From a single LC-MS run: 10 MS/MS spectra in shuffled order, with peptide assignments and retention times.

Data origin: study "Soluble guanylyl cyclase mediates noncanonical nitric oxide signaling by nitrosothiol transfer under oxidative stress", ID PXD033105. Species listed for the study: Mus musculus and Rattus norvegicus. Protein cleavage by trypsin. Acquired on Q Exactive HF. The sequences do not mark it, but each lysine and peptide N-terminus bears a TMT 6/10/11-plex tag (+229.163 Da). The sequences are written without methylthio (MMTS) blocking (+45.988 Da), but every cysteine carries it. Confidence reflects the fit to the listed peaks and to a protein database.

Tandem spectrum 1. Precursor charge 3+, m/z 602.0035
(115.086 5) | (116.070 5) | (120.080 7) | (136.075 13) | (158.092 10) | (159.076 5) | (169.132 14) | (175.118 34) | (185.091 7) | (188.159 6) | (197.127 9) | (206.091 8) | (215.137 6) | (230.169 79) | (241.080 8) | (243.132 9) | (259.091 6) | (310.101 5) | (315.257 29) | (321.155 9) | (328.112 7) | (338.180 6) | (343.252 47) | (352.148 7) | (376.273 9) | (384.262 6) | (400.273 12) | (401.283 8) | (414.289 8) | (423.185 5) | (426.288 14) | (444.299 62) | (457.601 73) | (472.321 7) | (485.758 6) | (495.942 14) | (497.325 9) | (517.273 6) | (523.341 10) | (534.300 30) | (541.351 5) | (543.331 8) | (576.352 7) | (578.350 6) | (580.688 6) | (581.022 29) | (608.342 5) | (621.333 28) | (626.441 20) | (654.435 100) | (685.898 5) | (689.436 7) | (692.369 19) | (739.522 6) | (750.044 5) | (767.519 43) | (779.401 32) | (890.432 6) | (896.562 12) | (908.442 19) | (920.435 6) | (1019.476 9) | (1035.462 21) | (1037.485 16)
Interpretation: ITPIIEESASPVYR
P(correct): 0.99
Matched peaks: 136.08 (imm(Y)), 158.09 (y1-NH3), 159.08 (SA internal), 169.13 (PV-CO internal), 175.12 (y1), 185.09 (SP internal), 197.13 (PV internal), 215.14 (IE-CO internal), 230.17 (cleaved tag), 241.08 (EE-H2O internal), 243.13 (IE internal), 259.09 (EE internal), 315.26 (a1), 321.16 (y2-NH3), 338.18 (y2), 343.25 (b1), 426.29 (b2-H2O), 444.30 (b2), 517.27 (y4-NH3), 523.34 (b3-H2O), 534.30 (y4), 541.35 (b3), 621.33 (y5), 626.44 (a4), 654.44 (b4), 692.37 (y6), 739.52 (a5), 767.52 (b5), 779.40 (y7), 890.43 (y8-H2O), 896.56 (b6), 908.44 (y8), 1019.48 (y9-H2O), 1037.49 (y9)
Probable second peptide in the scan: IAELCDDPKERDDILR, 4+, precursor 602.07. Ions: 401.28 (y3), 414.29 (b2), 543.33 (b3), 920.44 (b6), 1035.46 (b7)
RT (min): 161.4

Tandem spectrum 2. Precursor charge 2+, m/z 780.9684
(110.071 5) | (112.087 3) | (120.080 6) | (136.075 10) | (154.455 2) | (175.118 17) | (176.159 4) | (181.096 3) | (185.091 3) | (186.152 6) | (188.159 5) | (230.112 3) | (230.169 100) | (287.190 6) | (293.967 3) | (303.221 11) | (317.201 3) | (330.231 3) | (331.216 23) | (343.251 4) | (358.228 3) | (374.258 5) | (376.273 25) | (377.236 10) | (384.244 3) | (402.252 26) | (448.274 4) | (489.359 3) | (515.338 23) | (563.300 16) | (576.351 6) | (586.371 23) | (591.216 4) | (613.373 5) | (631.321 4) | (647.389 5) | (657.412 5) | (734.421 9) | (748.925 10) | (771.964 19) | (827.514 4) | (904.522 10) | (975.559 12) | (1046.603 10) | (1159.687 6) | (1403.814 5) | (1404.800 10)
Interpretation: TALAAGLSAAEK
P(correct): 0.99
Matched peaks: 230.11 (SAA internal), 230.17 (cleaved tag), 303.22 (a1), 331.22 (b1), 374.26 (a2), 376.27 (y1), 384.24 (b2-H2O), 402.25 (b2), 515.34 (b3), 576.35 (y3), 586.37 (b4), 647.39 (y4), 657.41 (b5), 734.42 (y5), 771.96 (prec-H2O++), 827.51 (b7), 904.52 (y7), 975.56 (y8), 1046.60 (y9), 1159.69 (y10)
RT (min): 134.5

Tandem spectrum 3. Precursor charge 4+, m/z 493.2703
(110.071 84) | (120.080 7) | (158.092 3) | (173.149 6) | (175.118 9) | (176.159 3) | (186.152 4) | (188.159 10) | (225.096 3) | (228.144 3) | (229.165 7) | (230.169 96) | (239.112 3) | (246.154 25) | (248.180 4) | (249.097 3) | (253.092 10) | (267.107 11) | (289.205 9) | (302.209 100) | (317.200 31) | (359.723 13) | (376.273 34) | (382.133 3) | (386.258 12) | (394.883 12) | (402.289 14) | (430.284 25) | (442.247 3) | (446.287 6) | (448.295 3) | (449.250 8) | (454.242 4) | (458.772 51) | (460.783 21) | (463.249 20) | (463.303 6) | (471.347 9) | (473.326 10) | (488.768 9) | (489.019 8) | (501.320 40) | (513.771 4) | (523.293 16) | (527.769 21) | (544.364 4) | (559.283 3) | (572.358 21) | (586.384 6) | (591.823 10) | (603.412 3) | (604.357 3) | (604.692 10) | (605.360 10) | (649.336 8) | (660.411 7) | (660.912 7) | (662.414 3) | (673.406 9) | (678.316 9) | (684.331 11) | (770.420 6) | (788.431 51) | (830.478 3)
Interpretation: SIAATDHEPTDARK
P(correct): 0.99
Matched peaks: 110.07 (imm(H)), 225.10 (DH-CO internal), 228.14 (AR internal), 230.17 (cleaved tag), 239.11 (HE-CO internal), 249.10 (HE-H2O internal), 253.09 (DH internal), 267.11 (HE internal), 289.21 (a1), 302.21 (y3++), 317.20 (b1), 359.72 (y4++), 376.27 (y1), 382.13 (DHE internal), 394.88 (y8+++), 402.29 (a2), 430.28 (b2), 454.24 (b7-H2O++), 458.77 (y6++), 463.25 (b7++), 473.33 (a3), 488.77 (prec-H2O++++), 489.02 (prec-NH3++++), 501.32 (b3), 523.29 (y7++), 527.77 (b8++), 544.36 (a4), 572.36 (b4), 586.38 (y3-NH3), 591.82 (y8++), 603.41 (y3), 649.34 (y9++), 673.41 (b5), 684.33 (b11++), 770.42 (b6-H2O), 788.43 (b6)
RT (min): 66.7

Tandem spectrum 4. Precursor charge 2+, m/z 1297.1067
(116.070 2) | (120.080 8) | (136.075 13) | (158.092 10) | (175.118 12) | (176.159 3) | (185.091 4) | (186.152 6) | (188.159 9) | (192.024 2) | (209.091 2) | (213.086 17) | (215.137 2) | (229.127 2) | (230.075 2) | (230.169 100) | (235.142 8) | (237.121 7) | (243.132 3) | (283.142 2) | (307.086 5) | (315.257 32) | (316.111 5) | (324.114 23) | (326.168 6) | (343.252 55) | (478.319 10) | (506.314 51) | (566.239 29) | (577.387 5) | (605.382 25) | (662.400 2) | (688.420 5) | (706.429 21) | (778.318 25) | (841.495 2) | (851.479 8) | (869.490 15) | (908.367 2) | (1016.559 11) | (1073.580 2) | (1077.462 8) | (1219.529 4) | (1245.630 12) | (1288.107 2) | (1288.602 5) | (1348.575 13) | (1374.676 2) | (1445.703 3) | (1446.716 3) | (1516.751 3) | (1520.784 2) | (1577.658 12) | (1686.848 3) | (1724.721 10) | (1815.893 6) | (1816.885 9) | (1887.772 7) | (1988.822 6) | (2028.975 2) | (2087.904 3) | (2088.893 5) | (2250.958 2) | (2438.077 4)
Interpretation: LYVTYFGGDEAAGLEPDLECR
P(correct): 0.99
Matched peaks: 120.08 (imm(F)), 136.08 (imm(Y)), 158.09 (y1-NH3), 175.12 (y1), 185.09 (PD-CO internal), 213.09 (PD internal), 215.14 (LE-CO internal), 230.08 (GGD internal), 230.17 (cleaved tag), 243.13 (LE internal), 307.09 (y2-NH3), 315.26 (a1), 316.11 (DEA internal), 324.11 (y2), 326.17 (PDL internal), 343.25 (b1), 478.32 (a2), 506.31 (b2), 566.24 (y4), 577.39 (a3), 605.38 (b3), 688.42 (b4-H2O), 706.43 (b4), 778.32 (y6), 841.50 (a5), 851.48 (b5-H2O), 869.49 (b5), 1016.56 (b6), 1073.58 (b7), 1077.46 (y9), 1219.53 (y11), 1245.63 (b9), 1288.11 (prec-H2O++), 1288.60 (prec-NH3++), 1348.58 (y12), 1374.68 (b10), 1445.70 (b11), 1446.72 (b11 13C), 1516.75 (b12), 1577.66 (y15), 1686.85 (b14), 1724.72 (y16), 1815.89 (b15), 1816.89 (b15 13C), 1887.77 (y17), 1988.82 (y18), 2087.90 (y19), 2088.89 (y19 13C), 2250.96 (y20)
RT (min): 171.5

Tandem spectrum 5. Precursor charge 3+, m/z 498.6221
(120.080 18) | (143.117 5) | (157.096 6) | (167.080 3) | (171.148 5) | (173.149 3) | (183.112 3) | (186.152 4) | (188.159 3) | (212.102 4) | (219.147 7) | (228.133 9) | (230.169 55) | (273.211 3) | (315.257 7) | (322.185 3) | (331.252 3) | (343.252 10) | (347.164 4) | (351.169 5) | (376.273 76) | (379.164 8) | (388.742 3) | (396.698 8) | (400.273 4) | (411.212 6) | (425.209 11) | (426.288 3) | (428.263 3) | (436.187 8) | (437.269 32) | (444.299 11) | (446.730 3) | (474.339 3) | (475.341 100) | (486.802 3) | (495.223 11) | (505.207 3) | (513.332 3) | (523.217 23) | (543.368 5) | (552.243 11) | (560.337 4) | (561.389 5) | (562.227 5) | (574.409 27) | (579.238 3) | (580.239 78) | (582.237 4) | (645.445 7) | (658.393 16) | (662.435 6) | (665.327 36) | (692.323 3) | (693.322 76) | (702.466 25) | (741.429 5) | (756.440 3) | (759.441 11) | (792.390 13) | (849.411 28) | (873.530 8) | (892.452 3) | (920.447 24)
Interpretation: CGSGIVGAVVK
P(correct): 0.99
Matched peaks: 157.10 (VG internal), 228.13 (VGA internal), 230.17 (cleaved tag), 351.17 (a1), 376.27 (y1), 379.16 (b1), 436.19 (b2), 475.34 (y2), 495.22 (a3), 505.21 (b3-H2O), 523.22 (b3), 552.24 (a4), 562.23 (b4-H2O), 574.41 (y3), 580.24 (b4), 645.45 (y4), 665.33 (a5), 693.32 (b5), 702.47 (y5), 792.39 (b6), 849.41 (b7), 892.45 (a8), 920.45 (b8)
RT (min): 154.9

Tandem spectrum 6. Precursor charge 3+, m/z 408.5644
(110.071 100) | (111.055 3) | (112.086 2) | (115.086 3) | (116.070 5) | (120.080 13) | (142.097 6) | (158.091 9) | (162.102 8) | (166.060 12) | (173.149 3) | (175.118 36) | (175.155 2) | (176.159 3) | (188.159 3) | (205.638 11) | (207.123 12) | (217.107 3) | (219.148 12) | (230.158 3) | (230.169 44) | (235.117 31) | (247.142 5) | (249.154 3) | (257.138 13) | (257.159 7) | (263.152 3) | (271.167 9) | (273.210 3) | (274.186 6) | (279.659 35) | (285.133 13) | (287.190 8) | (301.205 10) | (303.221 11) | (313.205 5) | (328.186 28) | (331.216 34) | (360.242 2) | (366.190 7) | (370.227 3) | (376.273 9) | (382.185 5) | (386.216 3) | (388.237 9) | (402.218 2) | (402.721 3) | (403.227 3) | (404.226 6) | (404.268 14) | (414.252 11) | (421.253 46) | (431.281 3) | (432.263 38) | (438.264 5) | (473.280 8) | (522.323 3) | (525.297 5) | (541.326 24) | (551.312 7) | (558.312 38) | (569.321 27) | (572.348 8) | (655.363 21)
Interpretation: TTHPHFVR
P(correct): 0.99
Matched peaks: 110.07 (imm(H)), 112.09 (imm(R-NH3)), 120.08 (imm(F)), 158.09 (y1-NH3), 175.12 (y1), 207.12 (HP-CO internal), 219.15 (FV-CO internal), 230.17 (cleaved tag), 235.12 (HP internal), 247.14 (FV internal), 257.14 (HF-CO internal), 257.16 (y2-NH3), 274.19 (y2), 279.66 (y4++), 285.13 (HF internal), 303.22 (a1), 328.19 (y5++), 331.22 (b1), 382.19 (PHF internal), 402.22 (b5++), 404.23 (y3-NH3), 404.27 (a2), 414.25 (b2-H2O), 421.25 (y3), 432.26 (b2), 541.33 (a3), 551.31 (b3-H2O), 558.31 (y4), 569.32 (b3), 655.36 (y5)
RT (min): 34.1

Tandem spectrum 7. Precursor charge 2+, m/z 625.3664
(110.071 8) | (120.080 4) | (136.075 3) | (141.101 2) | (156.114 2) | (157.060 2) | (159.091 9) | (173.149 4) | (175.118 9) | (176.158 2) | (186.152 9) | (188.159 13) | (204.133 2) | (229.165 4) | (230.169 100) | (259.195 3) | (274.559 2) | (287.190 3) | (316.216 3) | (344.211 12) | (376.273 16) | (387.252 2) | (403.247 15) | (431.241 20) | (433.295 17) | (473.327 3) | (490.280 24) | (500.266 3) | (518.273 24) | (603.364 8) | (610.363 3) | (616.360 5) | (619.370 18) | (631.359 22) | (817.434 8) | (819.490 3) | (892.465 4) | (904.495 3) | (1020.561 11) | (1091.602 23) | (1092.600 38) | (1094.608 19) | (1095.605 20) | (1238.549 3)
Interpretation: GGSSIWGK
P(correct): 0.99
Matched peaks: 159.09 (imm(W)), 230.17 (cleaved tag), 259.20 (a1), 287.19 (b1), 316.22 (a2), 344.21 (b2), 376.27 (y1), 403.25 (a3), 431.24 (b3), 433.30 (y2), 490.28 (a4), 500.27 (b4-H2O), 518.27 (b4), 603.36 (a5), 616.36 (prec-H2O++), 619.37 (y3), 631.36 (b5), 817.43 (b6), 819.49 (y5)
RT (min): 116.8

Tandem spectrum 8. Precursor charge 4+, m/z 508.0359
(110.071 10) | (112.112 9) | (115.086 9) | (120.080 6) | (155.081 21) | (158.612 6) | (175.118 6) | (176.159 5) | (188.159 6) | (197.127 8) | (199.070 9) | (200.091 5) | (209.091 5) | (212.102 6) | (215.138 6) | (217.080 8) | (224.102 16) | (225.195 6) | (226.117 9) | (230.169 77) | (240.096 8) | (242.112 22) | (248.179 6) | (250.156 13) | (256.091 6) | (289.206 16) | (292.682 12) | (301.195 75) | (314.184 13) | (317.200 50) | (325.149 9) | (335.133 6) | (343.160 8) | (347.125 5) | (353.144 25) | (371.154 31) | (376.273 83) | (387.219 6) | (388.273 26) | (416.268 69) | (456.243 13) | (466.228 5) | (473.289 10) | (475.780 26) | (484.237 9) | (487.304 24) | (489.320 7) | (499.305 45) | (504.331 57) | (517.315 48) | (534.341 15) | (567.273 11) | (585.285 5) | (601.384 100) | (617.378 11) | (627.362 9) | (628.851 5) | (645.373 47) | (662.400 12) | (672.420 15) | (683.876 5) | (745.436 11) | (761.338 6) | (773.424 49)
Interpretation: SVTQQPGSEITAPQK
P(correct): 0.99
Matched peaks: 155.08 (PG internal), 197.13 (IT-H2O internal), 199.07 (SE-H2O internal), 215.14 (IT internal), 217.08 (SE internal), 224.10 (PGS-H2O internal), 226.12 (QP internal), 230.17 (cleaved tag), 242.11 (PGS internal), 289.21 (a1), 292.68 (y3-NH3++), 301.20 (y3++), 317.20 (b1), 371.15 (PGSE internal), 376.27 (y1), 388.27 (a2), 416.27 (b2), 484.24 (PGSEI internal), 487.30 (y2-NH3), 489.32 (a3), 499.31 (b3-H2O), 504.33 (y2), 517.32 (b3), 585.29 (PGSEIT internal), 601.38 (y3), 617.38 (a4), 627.36 (b4-H2O), 628.85 (y10++), 645.37 (b4), 672.42 (y4), 683.88 (y11-H2O++), 745.44 (a5), 773.42 (b5)
RT (min): 108.8

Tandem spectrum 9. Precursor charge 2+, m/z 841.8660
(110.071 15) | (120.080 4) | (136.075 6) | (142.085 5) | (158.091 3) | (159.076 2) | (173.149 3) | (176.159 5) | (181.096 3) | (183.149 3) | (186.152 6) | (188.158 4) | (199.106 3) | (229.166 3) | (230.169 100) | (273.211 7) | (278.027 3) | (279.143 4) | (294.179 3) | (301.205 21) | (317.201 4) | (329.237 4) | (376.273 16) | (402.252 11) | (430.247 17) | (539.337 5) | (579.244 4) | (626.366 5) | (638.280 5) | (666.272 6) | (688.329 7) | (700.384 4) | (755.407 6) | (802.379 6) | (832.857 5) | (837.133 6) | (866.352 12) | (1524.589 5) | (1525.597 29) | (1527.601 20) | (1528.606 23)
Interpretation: AECSAEECYK
P(correct): 0.99
Matched peaks: 136.08 (imm(Y)), 230.17 (cleaved tag), 273.21 (a1), 301.21 (b1), 376.27 (y1), 402.25 (a2), 430.25 (b2), 539.34 (y2), 579.24 (b3), 638.28 (a4), 666.27 (b4), 688.33 (y3), 832.86 (prec-H2O++), 866.35 (b6)
RT (min): 140.3

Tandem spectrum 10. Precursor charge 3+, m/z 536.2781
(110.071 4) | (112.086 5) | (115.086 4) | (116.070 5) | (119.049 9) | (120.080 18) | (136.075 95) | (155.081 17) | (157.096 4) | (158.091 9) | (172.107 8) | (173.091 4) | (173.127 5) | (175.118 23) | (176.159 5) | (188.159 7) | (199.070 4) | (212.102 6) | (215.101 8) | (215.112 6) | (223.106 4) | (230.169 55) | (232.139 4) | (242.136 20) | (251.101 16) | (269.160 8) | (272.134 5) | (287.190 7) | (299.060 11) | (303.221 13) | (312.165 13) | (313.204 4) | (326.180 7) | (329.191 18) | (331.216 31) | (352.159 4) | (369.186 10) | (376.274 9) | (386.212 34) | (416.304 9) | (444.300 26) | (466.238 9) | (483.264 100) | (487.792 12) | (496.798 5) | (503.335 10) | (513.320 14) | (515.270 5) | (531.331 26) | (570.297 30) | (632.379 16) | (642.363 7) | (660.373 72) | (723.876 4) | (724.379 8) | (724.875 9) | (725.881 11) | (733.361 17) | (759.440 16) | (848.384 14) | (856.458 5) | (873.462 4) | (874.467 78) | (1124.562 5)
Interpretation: TLSEVDYSPGPGR
P(correct): 0.99
Matched peaks: 112.09 (imm(R-NH3)), 136.08 (imm(Y)), 155.08 (PG internal), 158.09 (y1-NH3), 175.12 (y1), 212.10 (GPG internal), 215.10 (VD internal), 215.11 (y2-NH3), 223.11 (YS-CO internal), 230.17 (cleaved tag), 232.14 (y2), 242.14 (y5++), 251.10 (YS internal), 303.22 (a1), 312.17 (y3-NH3), 329.19 (y3), 331.22 (b1), 369.19 (y4-NH3), 386.21 (y4), 416.30 (a2), 444.30 (b2), 466.24 (y5-NH3), 483.26 (y5), 503.34 (a3), 513.32 (b3-H2O), 531.33 (b3), 570.30 (y6), 632.38 (a4), 642.36 (b4-H2O), 660.37 (b4), 733.36 (y7), 759.44 (b5), 848.38 (y8), 856.46 (b6-H2O), 874.47 (b6), 1124.56 (b8)
RT (min): 115.0